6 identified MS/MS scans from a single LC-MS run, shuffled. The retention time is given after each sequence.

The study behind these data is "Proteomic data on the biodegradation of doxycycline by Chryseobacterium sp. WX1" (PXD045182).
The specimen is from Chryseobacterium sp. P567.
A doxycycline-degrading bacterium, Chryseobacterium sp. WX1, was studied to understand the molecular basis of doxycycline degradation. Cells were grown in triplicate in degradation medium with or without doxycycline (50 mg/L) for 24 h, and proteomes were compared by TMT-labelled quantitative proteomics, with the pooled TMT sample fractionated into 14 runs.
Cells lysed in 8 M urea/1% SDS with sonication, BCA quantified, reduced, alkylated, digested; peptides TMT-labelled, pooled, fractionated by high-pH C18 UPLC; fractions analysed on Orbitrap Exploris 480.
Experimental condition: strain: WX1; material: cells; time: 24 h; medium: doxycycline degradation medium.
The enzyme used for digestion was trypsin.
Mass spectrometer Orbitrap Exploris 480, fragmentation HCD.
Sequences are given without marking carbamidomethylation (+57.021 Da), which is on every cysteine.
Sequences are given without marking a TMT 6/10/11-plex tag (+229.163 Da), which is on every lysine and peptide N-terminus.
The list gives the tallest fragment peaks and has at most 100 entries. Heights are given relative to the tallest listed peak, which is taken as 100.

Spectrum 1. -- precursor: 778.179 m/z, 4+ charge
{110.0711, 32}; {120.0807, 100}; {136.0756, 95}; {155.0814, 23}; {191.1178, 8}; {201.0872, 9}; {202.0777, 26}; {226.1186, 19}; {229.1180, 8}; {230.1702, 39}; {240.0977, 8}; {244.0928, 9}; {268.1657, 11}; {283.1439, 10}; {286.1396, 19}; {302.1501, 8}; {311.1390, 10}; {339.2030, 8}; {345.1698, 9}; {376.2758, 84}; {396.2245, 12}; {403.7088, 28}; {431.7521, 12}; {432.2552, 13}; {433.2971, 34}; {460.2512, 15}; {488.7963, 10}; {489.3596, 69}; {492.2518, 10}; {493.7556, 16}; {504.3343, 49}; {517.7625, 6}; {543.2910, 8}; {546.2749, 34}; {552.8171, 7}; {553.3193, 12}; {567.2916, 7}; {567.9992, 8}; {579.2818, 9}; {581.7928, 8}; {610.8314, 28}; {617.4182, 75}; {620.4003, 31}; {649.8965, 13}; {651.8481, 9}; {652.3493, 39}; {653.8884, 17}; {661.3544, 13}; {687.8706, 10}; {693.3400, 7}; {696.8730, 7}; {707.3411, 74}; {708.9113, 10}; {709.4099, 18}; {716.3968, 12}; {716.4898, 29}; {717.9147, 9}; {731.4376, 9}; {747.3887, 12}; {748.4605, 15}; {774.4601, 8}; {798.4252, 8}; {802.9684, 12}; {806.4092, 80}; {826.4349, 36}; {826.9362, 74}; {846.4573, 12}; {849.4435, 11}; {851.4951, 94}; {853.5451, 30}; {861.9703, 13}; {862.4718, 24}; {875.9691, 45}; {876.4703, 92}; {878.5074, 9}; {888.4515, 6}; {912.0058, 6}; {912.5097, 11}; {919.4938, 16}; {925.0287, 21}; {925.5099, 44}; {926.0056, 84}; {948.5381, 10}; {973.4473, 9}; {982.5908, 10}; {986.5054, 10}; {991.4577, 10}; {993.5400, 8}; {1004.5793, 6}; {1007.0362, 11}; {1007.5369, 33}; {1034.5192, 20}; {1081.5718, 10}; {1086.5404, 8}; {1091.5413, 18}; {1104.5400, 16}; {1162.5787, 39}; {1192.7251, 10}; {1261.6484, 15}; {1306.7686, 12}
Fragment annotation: y_1 = 376.2758 | y_2 = 433.2971 | y_3 = 504.3343 | y_4 = 617.4182 | y_5 = 716.4898 | y_6 = 853.5451 | y_7 = 982.5908 | y_9 = 1192.7251 | y_11 = 1306.7686 | y_11++ = 653.8884 | y_12++ = 717.9147 | y_13++ = 774.4601 | y_14++ = 802.9684 | y_15++ = 851.4951 | y_15+++ = 567.9992 | y_16++ = 925.0287 | b_2 = 492.2518 | b_3 = 579.2818 | b_4 = 707.3411 | b_5 = 806.4092 | b_6 = 919.4938 | b_7 = 1034.5192 | b_8 = 1091.5413 | b_9 = 1162.5787 | b_10 = 1261.6484 | y_12-H2O++ = 708.9113 | y_12-NH3++ = 709.4099 | int. PG = 155.0814 | int. LD = 229.1180 | int. DGA = 244.0928 | int. PGI = 268.1657 | int. LDG = 286.1396 | int. FPG = 302.1501 | int. PGIQ = 396.2245 | H immonium = 110.0711 | F immonium = 120.0807 | cleaved tag = 230.1702
Candidate: MMSQVLDGAVFPGIQGGPLEHVIAGK
Certainty: confident, 99%
Retention time: 42.3 min

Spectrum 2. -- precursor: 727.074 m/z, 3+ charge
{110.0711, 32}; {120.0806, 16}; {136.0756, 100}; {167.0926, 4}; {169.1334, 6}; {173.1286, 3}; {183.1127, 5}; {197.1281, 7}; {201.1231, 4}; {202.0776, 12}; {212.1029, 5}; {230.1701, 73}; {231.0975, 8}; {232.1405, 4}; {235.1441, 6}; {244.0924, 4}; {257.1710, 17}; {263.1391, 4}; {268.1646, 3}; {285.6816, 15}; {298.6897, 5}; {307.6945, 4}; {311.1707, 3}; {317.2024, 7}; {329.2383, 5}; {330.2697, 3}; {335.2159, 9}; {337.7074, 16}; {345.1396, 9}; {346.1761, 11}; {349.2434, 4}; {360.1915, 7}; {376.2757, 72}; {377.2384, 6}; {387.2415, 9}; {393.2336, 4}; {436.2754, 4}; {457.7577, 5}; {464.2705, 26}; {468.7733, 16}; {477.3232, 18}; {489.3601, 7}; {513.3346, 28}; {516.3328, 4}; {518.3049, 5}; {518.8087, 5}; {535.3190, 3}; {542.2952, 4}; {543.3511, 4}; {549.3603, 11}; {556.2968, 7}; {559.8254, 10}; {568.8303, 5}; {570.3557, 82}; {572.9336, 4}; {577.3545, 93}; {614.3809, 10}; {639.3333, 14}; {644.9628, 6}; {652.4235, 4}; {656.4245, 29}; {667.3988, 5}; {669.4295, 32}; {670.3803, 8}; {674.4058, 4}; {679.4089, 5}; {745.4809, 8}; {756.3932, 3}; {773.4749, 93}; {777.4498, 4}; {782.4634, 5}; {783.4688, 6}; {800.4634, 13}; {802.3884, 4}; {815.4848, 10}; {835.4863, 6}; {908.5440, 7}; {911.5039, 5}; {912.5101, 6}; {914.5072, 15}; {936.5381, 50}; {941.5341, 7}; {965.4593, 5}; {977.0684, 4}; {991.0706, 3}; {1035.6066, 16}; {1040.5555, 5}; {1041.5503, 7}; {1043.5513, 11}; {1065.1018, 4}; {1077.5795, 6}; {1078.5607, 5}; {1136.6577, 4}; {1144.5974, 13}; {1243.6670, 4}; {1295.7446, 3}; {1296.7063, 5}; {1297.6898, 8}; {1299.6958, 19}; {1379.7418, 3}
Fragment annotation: y_1 = 376.2757 | y_2 = 513.3346 | y_2++ = 257.1710 | y_3 = 570.3557 | y_3++ = 285.6816 | y_4 = 669.4295 | y_4++ = 335.2159 | y_5 = 800.4634 | y_6 = 914.5072 | y_6++ = 457.7577 | y_7 = 1043.5513 | y_8 = 1144.5974 | y_9 = 1243.6670 | b_1 = 317.2024 | b_2 = 464.2705 | b_3 = 577.3545 | b_4 = 674.4058 | b_5 = 773.4749 | b_6 = 936.5381 | b_7 = 1035.6066 | b_8 = 1136.6577 | b_10 = 1379.7418 | a_2 = 436.2754 | a_3 = 549.3603 | a_5 = 745.4809 | a_6 = 908.5440 | int. PV-CO = 169.1334 | int. VT-CO = 173.1286 | int. VT-H2O = 183.1127 | int. PV = 197.1281 | int. VT = 201.1231 | int. TE = 231.0975 | int. VY-CO = 235.1441 | int. EN = 244.0924 | int. VY = 263.1391 | int. TEN = 345.1396 | int. PVY = 360.1915 | H immonium = 110.0711 | F immonium = 120.0806 | Y immonium = 136.0756 | cleaved tag = 230.1701
Candidate: SFIPVYVTENMVGHK
Certainty: confident, 99%
Retention time: 41.3 min

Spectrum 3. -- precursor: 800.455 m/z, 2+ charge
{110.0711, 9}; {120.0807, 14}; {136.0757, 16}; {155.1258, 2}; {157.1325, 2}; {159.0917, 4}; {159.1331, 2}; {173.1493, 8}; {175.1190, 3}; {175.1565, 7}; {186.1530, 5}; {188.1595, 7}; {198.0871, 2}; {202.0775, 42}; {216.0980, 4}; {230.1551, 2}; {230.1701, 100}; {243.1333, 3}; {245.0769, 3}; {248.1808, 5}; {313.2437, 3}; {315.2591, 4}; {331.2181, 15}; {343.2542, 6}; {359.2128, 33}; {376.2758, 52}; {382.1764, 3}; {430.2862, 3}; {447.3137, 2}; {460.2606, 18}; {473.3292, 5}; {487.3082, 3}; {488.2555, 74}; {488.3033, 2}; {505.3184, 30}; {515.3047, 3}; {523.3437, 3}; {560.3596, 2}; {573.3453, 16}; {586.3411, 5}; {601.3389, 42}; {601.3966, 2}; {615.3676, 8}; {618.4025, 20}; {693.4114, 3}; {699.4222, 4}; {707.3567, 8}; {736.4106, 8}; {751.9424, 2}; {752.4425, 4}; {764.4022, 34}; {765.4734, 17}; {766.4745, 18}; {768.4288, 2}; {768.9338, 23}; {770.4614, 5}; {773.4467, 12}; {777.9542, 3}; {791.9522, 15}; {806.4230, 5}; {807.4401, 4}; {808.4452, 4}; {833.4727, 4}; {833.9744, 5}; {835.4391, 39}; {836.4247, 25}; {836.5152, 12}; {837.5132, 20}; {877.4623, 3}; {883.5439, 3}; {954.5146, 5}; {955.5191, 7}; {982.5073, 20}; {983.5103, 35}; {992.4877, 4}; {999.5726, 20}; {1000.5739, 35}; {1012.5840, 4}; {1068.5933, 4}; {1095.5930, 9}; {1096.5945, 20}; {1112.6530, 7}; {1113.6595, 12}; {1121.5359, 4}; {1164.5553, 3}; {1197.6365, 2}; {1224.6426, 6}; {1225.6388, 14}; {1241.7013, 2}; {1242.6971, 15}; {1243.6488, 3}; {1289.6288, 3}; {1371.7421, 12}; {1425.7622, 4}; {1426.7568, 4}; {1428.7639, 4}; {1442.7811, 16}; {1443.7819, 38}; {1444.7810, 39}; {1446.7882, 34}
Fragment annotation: y_1 = 376.2758 | y_2 = 505.3184 | y_3 = 618.4025 | y_4 = 765.4734 | y_5 = 836.5152 | y_6 = 999.5726 | y_7 = 1112.6530 | y_8 = 1241.7013 | b_1 = 359.2128 | b_2 = 488.2555 | b_3 = 601.3389 | b_4 = 764.4022 | b_5 = 835.4391 | b_6 = 982.5073 | b_7 = 1095.5930 | b_8 = 1224.6426 | y_2-H2O = 487.3082 | a_1 = 331.2181 | a_2 = 460.2606 | a_3 = 573.3453 | a_4 = 736.4106 | a_5 = 807.4401 | a_6 = 954.5146 | int. EI = 243.1333 | int. YAF = 382.1764 | F immonium = 120.0807 | Y immonium = 136.0757 | cleaved tag = 230.1701 | a_5 M+1 = 808.4452
Candidate: EEIYAFIEK
Certainty: confident, 99%
Retention time: 39.3 min

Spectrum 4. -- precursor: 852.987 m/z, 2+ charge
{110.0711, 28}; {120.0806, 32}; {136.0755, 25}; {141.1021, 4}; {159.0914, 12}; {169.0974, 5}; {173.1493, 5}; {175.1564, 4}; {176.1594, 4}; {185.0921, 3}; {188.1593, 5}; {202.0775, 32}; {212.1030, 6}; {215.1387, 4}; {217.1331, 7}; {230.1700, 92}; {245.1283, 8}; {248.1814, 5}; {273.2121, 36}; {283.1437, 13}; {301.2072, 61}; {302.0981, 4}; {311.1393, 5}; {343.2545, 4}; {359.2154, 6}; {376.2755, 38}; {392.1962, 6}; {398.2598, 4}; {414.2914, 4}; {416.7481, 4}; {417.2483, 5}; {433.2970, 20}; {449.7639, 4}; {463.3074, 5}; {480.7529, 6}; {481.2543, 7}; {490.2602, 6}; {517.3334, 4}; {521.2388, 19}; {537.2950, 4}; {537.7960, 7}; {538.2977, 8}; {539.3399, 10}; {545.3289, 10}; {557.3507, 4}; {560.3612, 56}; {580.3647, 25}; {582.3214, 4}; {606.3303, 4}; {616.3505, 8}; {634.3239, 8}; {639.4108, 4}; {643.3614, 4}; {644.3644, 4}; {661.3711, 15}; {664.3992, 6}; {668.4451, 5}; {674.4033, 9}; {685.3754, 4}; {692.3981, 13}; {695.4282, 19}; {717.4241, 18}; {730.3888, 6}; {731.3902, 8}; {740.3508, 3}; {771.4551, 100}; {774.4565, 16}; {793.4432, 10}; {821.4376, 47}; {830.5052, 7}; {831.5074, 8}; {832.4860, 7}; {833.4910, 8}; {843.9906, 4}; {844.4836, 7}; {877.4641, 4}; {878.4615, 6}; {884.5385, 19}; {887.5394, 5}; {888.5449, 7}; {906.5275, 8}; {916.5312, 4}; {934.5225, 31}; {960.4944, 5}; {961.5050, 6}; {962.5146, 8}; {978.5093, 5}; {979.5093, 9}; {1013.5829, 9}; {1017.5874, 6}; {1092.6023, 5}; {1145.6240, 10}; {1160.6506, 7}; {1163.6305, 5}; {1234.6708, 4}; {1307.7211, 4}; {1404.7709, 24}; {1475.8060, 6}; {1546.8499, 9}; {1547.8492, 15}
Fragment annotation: y_1 = 376.2755 | y_2 = 463.3074 | y_3 = 560.3612 | y_4 = 674.4033 | y_5 = 771.4551 | y_6 = 884.5385 | y_7 = 1013.5829 | y_8 = 1160.6506 | y_9 = 1307.7211 | y_10 = 1404.7709 | b_1 = 301.2072 | b_2 = 398.2598 | b_3 = 545.3289 | b_4 = 692.3981 | b_5 = 821.4376 | b_6 = 934.5225 | b_8 = 1145.6240 | a_1 = 273.2121 | a_3 = 517.3334 | a_4 = 664.3992 | a_5 = 793.4432 | a_6 = 906.5275 | precursor-H2O++ = 843.9906 | precursor-NH3++ = 844.4836 | int. PS = 185.0921 | int. PN = 212.1030 | int. PF-CO = 217.1331 | int. PF = 245.1283 | int. PFF = 392.1962 | int. PFFE = 521.2388 | int. PFFEL = 634.3239 | F immonium = 120.0806 | cleaved tag = 230.1700
Candidate: APFFELPNPSK
Certainty: confident, 99%
Retention time: 40.7 min

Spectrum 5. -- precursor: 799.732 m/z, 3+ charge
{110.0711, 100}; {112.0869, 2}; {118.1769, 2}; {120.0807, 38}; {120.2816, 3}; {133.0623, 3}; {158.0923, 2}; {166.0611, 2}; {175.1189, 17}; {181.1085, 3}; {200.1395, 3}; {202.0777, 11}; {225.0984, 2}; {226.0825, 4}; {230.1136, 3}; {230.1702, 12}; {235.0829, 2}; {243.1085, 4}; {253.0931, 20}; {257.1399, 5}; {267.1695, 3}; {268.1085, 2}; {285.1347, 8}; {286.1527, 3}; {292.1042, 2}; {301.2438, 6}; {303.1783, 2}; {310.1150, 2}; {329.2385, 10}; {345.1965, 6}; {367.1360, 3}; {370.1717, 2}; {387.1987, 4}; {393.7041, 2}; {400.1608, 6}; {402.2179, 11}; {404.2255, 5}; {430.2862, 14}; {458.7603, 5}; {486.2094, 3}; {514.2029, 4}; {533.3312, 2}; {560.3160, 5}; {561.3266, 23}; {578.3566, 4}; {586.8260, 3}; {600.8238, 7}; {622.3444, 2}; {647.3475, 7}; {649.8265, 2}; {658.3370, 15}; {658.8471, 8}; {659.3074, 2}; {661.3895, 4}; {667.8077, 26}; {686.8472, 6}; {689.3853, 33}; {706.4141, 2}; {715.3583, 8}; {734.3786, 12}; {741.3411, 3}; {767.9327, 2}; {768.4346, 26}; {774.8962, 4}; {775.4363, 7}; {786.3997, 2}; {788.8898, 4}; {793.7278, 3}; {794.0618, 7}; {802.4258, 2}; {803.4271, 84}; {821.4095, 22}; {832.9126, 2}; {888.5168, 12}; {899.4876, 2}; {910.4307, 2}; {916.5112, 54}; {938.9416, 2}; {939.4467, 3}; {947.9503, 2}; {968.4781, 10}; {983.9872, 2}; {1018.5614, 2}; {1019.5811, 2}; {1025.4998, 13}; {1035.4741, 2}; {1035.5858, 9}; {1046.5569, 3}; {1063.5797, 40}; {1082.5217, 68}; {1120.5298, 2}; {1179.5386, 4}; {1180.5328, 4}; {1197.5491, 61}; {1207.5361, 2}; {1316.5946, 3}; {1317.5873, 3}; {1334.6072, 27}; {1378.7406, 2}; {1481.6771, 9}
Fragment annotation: y_1 = 175.1189 | y_2 = 303.1783 | y_3 = 404.2255 | y_5 = 560.3160 | y_6 = 647.3475 | y_7 = 734.3786 | y_8 = 821.4095 | y_9 = 968.4781 | y_10 = 1025.4998 | y_11 = 1082.5217 | y_12 = 1197.5491 | y_13 = 1334.6072 | y_13++ = 667.8077 | y_14 = 1481.6771 | y_14++ = 741.3411 | b_1 = 329.2385 | b_2 = 430.2862 | b_3 = 561.3266 | b_4 = 689.3853 | b_5 = 803.4271 | b_6 = 916.5112 | b_7 = 1063.5797 | b_8++ = 600.8238 | b_9++ = 658.3370 | b_10++ = 686.8472 | b_11++ = 715.3583 | b_12++ = 788.8898 | b_16++ = 947.9503 | y_1-NH3 = 158.0923 | y_2-NH3 = 286.1527 | y_3-NH3 = 387.1987 | y_12-H2O = 1179.5386 | y_12-NH3 = 1180.5328 | y_13-H2O = 1316.5946 | y_13-NH3 = 1317.5873 | b_5-NH3 = 786.3997 | b_6-NH3 = 899.4876 | b_7-NH3 = 1046.5569 | b_9-NH3++ = 649.8265 | b_15-H2O++ = 910.4307 | b_16-H2O++ = 938.9416 | b_16-NH3++ = 939.4467 | a_1 = 301.2438 | a_3 = 533.3312 | a_4 = 661.3895 | a_5 = 775.4363 | a_6 = 888.5168 | a_7 = 1035.5858 | precursor-H2O+++ = 793.7278 | precursor-NH3+++ = 794.0618 | int. HD-CO = 225.0984 | int. TQ = 230.1136 | int. QN = 243.1085 | int. HD = 253.0931 | int. FH-CO = 257.1399 | int. FH = 285.1347 | int. HDG = 310.1150 | int. HDGG = 367.1360 | int. FHD = 400.1608 | H immonium = 110.0711 | R-NH3 immonium = 112.0869 | F immonium = 120.0807 | cleaved tag = 230.1702
Candidate: VTMQNLFHDGGFSSSGVTQR
Certainty: confident, 99%
Retention time: 34.8 min

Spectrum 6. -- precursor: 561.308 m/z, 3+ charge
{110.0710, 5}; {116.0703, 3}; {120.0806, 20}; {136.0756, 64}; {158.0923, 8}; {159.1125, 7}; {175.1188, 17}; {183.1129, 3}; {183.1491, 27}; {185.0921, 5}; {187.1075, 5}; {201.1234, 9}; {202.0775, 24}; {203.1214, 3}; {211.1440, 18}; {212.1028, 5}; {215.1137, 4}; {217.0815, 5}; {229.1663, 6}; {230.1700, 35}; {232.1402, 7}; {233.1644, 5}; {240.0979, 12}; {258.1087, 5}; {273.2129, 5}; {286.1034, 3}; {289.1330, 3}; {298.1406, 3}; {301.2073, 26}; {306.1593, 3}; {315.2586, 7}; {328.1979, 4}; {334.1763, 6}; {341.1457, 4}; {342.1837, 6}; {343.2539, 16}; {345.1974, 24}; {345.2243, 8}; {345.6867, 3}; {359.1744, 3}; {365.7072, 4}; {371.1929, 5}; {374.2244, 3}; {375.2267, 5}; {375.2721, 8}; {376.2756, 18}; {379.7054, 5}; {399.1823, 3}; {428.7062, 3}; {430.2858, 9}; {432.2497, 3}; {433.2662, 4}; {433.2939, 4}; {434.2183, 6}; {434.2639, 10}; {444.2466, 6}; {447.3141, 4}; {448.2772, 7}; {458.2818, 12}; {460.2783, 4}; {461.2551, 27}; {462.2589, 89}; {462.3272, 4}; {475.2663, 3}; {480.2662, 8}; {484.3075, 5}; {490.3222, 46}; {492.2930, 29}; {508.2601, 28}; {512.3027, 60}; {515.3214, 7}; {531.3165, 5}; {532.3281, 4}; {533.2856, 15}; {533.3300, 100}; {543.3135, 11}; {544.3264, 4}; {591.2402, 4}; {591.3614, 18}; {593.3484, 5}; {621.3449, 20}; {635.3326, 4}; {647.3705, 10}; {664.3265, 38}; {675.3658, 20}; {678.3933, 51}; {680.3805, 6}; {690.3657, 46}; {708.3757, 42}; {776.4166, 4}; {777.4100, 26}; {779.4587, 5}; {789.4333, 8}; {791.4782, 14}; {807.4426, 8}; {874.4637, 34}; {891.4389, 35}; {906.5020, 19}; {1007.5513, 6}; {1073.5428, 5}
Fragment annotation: y_1 = 175.1188 | y_2 = 232.1402 | y_3 = 345.2243 | y_4 = 492.2930 | y_5 = 591.3614 | y_6 = 678.3933 | y_7 = 791.4782 | y_8 = 906.5020 | y_9 = 1007.5513 | b_1 = 301.2073 | b_3 = 512.3027 | b_4 = 675.3658 | b_5 = 776.4166 | b_6 = 891.4389 | y_1-NH3 = 158.0923 | y_2-NH3 = 215.1137 | y_3-NH3 = 328.1979 | y_4-NH3 = 475.2663 | b_8-H2O = 1073.5428 | a_1 = 273.2129 | a_3 = 484.3075 | a_4 = 647.3705 | int. SVF = 334.1763 | int. PNYTD = 591.2402 | F immonium = 120.0806 | Y immonium = 136.0756 | cleaved tag = 230.1700
Candidate: APNYTDISVFLGR
Certainty: confident, 99%
Retention time: 40.7 min